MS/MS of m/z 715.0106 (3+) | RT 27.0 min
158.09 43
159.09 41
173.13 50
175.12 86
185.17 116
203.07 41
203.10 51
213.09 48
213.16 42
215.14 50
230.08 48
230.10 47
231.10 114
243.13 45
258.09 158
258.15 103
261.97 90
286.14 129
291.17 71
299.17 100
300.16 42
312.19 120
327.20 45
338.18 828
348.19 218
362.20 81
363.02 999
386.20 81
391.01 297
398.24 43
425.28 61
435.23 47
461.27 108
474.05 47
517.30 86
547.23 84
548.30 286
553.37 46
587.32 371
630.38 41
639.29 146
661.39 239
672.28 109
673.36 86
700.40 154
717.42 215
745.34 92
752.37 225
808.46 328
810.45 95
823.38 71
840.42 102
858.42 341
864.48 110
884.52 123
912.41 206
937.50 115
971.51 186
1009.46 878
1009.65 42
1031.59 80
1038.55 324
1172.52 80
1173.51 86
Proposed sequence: SDSEKPTIIYPC(cam)LWDYR (secure, 99%)
Modifications: carbamidomethylation on C12
Formula: C97H143N23O30S
Share of listed intensity explained: 39%
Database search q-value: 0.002
Observed mass: 2142.010 Da
Specificity: one end was not made by the enzyme
Order not fixed by the main ion series: S1-D2, S3-K5, P6-T7, W14-D15
Labelled peaks: {"y1-NH3": 158.09, "imm W": 159.09, "y1": 175.12, "b2": 203.07, "internal-PTI": 312.19, "internal-KPT": 327.20, "y2": 338.18, "internal-PTII": 425.28, "b5": 547.23, "y4": 639.29, "internal-PC(cam)LWD": 672.28, "b7": 745.34, "y5": 752.37, "b8-H2O": 840.42, "b8": 858.42, "y6": 912.41, "b9": 971.51, "y7": 1009.46, "y8": 1172.52, "y8 M+1": 1173.51}

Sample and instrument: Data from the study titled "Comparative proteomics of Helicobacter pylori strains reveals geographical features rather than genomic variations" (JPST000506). Recorded for this sample: organism: Helicobacter pylori. The digest was prepared with trypsin.